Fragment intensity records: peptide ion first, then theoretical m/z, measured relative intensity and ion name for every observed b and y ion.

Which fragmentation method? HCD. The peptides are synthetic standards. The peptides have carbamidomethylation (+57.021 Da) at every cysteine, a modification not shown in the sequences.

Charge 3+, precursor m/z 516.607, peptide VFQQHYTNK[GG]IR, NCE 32
175.119	16	y1
247.144	11	b2
288.203	10	y2
375.203	2	b3
402.195	5	b6++
454.751	1	y6++
523.281	42	y7++
530.341	10	y3
587.310	7	y8++
640.320	2	b5
644.384	24	y4
651.339	17	y9++
724.873	100	y10++
745.432	55	y5
908.495	54	y6
1045.554	34	y7
1173.612	10	y8

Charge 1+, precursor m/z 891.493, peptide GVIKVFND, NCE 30
157.097	7	b2
270.181	24	b3
398.276	23	b4
497.345	100	b5
622.320	31	y5
644.413	30	b6
735.404	11	y6
758.456	13	b7

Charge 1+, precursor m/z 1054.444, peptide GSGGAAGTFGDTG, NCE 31
330.141	68	b5
349.135	56	y4
401.178	100	b6
496.204	83	y5
597.251	61	y6
654.273	59	y7
706.315	63	b9
725.310	49	y8

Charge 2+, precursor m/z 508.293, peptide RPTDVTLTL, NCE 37
132.102	42	y1
233.150	69	y2
254.161	5	b2
335.680	5	b6++
355.209	2	b3
442.745	2	b8++
470.236	76	b4
569.304	36	b5
670.352	100	b6
783.436	60	b7
884.484	12	b8

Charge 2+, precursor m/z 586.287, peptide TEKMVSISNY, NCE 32
182.081	100	y1
231.098	17	b2
296.124	35	y2
383.156	19	y3
438.728	4	b8++
490.233	44	b4
496.240	6	y4
589.301	51	b5
676.333	55	b6
789.417	29	b7
876.450	21	b8
941.476	12	y8
990.492	12	b9

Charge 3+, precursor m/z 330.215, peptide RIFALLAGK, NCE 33
147.113	58	y1
204.134	100	y2
270.192	48	b2
275.171	90	y3
388.255	32	y4
417.261	42	b3
488.298	95	b4
501.340	5	y5
601.382	46	b5

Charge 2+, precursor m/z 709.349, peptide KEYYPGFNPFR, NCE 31
175.119	5	y1
258.145	10	b2
419.240	5	y3
421.208	14	b3
584.271	8	b4
737.373	7	y6
834.426	100	y7
997.489	23	y8
1160.552	29	y9
1289.595	12	y10